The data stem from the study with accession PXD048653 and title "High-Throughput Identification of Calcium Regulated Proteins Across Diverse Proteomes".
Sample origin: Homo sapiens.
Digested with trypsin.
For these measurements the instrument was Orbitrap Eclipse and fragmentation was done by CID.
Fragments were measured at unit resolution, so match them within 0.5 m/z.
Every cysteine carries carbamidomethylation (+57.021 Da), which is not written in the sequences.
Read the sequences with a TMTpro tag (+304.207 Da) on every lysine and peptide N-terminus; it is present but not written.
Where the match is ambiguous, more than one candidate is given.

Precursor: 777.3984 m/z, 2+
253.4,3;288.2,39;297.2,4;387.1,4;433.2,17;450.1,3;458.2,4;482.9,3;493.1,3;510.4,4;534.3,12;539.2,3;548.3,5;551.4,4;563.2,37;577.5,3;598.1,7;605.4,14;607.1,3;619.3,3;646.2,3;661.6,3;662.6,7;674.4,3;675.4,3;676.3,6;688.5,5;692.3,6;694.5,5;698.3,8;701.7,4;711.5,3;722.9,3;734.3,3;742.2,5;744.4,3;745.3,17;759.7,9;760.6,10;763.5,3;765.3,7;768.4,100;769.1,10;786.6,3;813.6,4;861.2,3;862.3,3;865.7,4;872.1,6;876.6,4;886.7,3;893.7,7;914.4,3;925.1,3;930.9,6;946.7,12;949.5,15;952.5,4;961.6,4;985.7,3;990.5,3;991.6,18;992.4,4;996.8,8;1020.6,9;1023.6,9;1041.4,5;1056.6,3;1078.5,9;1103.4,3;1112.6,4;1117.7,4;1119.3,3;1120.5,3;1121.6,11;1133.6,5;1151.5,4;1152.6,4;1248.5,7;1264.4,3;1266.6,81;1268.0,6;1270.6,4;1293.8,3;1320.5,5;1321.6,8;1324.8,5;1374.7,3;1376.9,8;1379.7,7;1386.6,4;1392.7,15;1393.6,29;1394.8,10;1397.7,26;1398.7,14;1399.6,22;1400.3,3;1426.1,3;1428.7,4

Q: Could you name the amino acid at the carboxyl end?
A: Arginine, i.e. R.

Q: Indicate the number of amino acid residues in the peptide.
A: Residues: 11.

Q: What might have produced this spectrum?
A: QTASALDCDLR
Posterior probability: 99%
Could also be: n/a

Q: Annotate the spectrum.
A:
* 288.2 = y2
* 433.2 = b1
* 534.3 = b2
* 563.2 = y4
* 577.5 = a3
* 605.4 = b3
* 674.4 = b4-H2O
* 692.3 = b4
* 745.3 = b5-H2O
* 763.5 = b5
* 768.4 = parent-H2O++
* 876.6 = b6
* 949.5 = y8
* 991.6 = b7
* 1020.6 = y9
* 1121.6 = y10
* 1133.6 = b8-H2O
* 1151.5 = b8
* 1152.6 = b8 M+1
* 1266.6 = b9
* 1379.7 = b10

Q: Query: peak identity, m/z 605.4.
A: Peak m/z 605.4 -> b3: the first 3 residues (QTA), charge 1+.

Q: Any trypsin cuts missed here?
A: Zero missed sites.

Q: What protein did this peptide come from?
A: Coiled-coil domain-containing protein 102A (CCDC102A, Q96A19), residues 395 to 405.